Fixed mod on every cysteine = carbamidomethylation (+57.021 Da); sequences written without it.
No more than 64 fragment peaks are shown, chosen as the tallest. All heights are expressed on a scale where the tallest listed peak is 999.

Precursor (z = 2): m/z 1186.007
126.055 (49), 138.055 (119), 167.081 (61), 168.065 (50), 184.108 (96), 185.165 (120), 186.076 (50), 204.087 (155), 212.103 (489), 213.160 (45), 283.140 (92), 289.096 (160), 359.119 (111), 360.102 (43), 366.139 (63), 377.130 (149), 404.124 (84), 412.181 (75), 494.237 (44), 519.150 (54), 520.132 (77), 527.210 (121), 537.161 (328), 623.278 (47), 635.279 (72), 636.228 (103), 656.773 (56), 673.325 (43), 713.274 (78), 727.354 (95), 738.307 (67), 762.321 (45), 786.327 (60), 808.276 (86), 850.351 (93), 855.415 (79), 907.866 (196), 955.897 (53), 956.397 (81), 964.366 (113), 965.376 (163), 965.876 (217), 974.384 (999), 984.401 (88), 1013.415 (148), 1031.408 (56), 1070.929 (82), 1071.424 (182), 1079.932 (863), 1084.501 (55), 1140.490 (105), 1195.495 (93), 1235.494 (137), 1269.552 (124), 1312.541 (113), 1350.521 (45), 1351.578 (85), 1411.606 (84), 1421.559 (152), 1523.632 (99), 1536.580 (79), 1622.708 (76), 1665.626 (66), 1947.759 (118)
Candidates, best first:
#1 LVPNPGQEDADRDGVGDVCQDD - firm
Modified residues: only the fixed ones
Chemical formula: C94H147N29O41S
Calculated mass: 2370.0030 Da
Matched intensity: 68%
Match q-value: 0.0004
Protein: Cartilage oligomeric matrix protein (COMP, P49747)
Position in protein: 486-507
Protein's organism: Homo sapiens
Precursor neutral mass: 2369.999 Da
Stretches of unproven order: L1-V2, P5-Q7, R12-D13, G14-V15, G16-D17, Q20-D22
Identified fragments:
- y3, 377.130
- y4, 537.161
- y5, 636.228
- y7, 808.276
- y9, 964.366
- y11, 1235.494
- y12, 1350.521
- y13, 1421.559
- y14, 1536.580
- y15, 1665.626
- y18, 1947.759
- y18^2, 974.384
- y19^2, 1031.408
- y20^2, 1079.932
- b2, 213.160
- y3-H2O, 359.119
- y3-NH3, 360.102
- y4-H2O, 519.150
- y4-NH3, 520.132
- y18-H2O^2, 965.376
- y18-NH3^2, 965.876
- y20-H2O^2, 1070.929
- y20-NH3^2, 1071.424
- a2, 185.165
- internal PN-CO, 184.108
- internal PN, 212.103
- internal PGQ, 283.140
- internal CQ, 289.096
- internal CQD, 404.124
- internal PGQE, 412.181
- internal PNPGQ, 494.237
- internal PGQED, 527.210
- internal PNPGQE, 623.278

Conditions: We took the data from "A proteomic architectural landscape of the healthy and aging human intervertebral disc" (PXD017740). The sample is from Homo sapiens. Experimental condition: material: intervertebral disc; extract: 4M guanidine hydrochloride extract, tryptic peptides; fraction: high pH reversed-phase fraction 2. Cleaved with trypsin. The instrument was Orbitrap Fusion Lumos, and the fragmentation method was HCD.